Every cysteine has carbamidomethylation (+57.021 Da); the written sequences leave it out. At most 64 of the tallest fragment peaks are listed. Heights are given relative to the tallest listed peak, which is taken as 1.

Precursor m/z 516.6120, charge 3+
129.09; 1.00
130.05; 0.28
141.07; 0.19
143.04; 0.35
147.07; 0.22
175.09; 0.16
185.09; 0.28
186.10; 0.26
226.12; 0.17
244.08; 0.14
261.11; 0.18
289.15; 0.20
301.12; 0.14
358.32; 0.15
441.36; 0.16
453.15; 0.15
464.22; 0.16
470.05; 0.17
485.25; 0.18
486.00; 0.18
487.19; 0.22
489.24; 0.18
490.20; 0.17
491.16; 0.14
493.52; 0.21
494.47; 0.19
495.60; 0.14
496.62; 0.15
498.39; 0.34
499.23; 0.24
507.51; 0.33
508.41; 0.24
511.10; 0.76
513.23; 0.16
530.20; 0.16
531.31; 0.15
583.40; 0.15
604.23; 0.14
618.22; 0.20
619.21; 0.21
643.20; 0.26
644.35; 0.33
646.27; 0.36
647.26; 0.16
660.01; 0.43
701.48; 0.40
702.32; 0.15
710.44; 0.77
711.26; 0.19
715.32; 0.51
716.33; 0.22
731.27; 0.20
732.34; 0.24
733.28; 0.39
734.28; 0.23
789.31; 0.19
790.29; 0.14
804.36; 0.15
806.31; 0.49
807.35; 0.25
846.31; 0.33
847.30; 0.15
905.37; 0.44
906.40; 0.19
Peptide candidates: {"KTGENIVYRPENK": "confident"}
Calculated monoisotopic mass: 1546.8104 Da | Mass error: +2.5 ppm | Matched intensity: 34% | Bond coverage: 7 of 12 | From protein: Endoplasmic reticulum resident protein 44 (A0A913YFV5) | Location: 91-103 | Species: Exaiptasia diaphana | Stretches of unproven order: G3-N5, I6-V7, Y8-R9, P10-E11
What each peak is:
129.09; 1.00 [y1-H2O]
130.05; 0.28 [unassigned]
141.07; 0.19 [unassigned]
143.04; 0.35 [unassigned]
147.07; 0.22 [y1]
175.09; 0.16 [unassigned]
185.09; 0.28 [unassigned]
186.10; 0.26 [unassigned]
226.12; 0.17 [unassigned]
244.08; 0.14 [y2-NH3 or y4^2+]
261.11; 0.18 [y2]
289.15; 0.20 [unassigned]
301.12; 0.14 [unassigned]
358.32; 0.15 [unassigned]
441.36; 0.16 [unassigned]
453.15; 0.15 [b8^2+ or y7^2+]
464.22; 0.16 [unassigned]
470.05; 0.17 [unassigned]
485.25; 0.18 [unassigned]
486.00; 0.18 [unassigned]
487.19; 0.22 [y4]
489.24; 0.18 [unassigned]
490.20; 0.17 [unassigned]
491.16; 0.14 [unassigned]
493.52; 0.21 [unassigned]
494.47; 0.19 [unassigned]
495.60; 0.14 [unassigned]
496.62; 0.15 [unassigned]
498.39; 0.34 [unassigned]
499.23; 0.24 [unassigned]
507.51; 0.33 [unassigned]
508.41; 0.24 [unassigned]
511.10; 0.76 [unassigned]
513.23; 0.16 [unassigned]
530.20; 0.16 [b5]
531.31; 0.15 [unassigned]
583.40; 0.15 [unassigned]
604.23; 0.14 [unassigned]
618.22; 0.20 [unassigned]
619.21; 0.21 [unassigned]
643.20; 0.26 [b6 or y5]
644.35; 0.33 [b11^2+]
646.27; 0.36 [unassigned]
647.26; 0.16 [unassigned]
660.01; 0.43 [y11^2+]
701.48; 0.40 [b12^2+]
702.32; 0.15 [unassigned]
710.44; 0.77 [y12^2+]
711.26; 0.19 [unassigned]
715.32; 0.51 [unassigned]
716.33; 0.22 [unassigned]
731.27; 0.20 [unassigned]
732.34; 0.24 [unassigned]
733.28; 0.39 [unassigned]
734.28; 0.23 [unassigned]
789.31; 0.19 [y6-NH3]
790.29; 0.14 [unassigned]
804.36; 0.15 [unassigned]
806.31; 0.49 [y6]
807.35; 0.25 [y6 iso1]
846.31; 0.33 [unassigned]
847.30; 0.15 [unassigned]
905.37; 0.44 [y7 or b8]
906.40; 0.19 [unassigned]

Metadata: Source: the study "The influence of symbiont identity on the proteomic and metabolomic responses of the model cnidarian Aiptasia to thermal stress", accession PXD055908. The sample analysed here came from Exaiptasia diaphana. Sample conditions: material: host tissue fraction (symbionts removed). Proteins were cut into peptides with trypsin. Instrument: Orbitrap Fusion Lumos, HCD. The fragment scans are low resolution (about ±0.5 m/z).